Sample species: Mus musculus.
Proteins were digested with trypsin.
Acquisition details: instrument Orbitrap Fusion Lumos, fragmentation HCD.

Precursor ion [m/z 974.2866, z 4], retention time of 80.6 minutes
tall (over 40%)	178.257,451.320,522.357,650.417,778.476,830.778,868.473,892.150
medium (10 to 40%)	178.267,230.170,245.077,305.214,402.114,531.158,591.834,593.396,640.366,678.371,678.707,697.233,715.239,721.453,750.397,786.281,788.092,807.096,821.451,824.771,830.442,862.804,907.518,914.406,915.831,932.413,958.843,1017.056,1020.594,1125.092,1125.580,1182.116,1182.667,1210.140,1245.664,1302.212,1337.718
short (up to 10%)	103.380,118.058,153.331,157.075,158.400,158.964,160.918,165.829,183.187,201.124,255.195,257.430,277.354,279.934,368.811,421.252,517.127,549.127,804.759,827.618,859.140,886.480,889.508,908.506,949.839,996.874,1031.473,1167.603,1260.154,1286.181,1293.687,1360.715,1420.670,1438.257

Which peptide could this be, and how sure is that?
[TMTpro]-NK[TMTpro]SEDSTK[TMTpro]DDTDLGALAAEIEGAGAAK[TMTpro] (prob. 0.99)

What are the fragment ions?
y1 (451.32) | y2 (522.36) | y3 (593.40) | y4 (650.42) | y5 (721.45) | y6 (778.48) | y7 (907.52) | y8 (1020.59) | b5 (1182.67) | b5^2 (591.83) | b10^2 (1017.06) | b10^3 (678.37) | b12^2 (1125.09) | b12^3 (750.40) | b13^3 (788.09) | b14^2 (1210.14) | b14^3 (807.10) | b15^2 (1245.66) | b15^3 (830.78) | b16^2 (1302.21) | b16^3 (868.47) | b17^2 (1337.72) | b17^3 (892.15) | b18^3 (915.83) | b19^3 (958.84) | y7-H2O (889.51) | b16-NH3^2 (1293.69) | internal ED (245.08) | tag ion (305.21) | b10^3 isotope (678.71)

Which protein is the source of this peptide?
Eukaryotic translation initiation factor 5B (Eif5b, Q05D44), residues 7 to 33.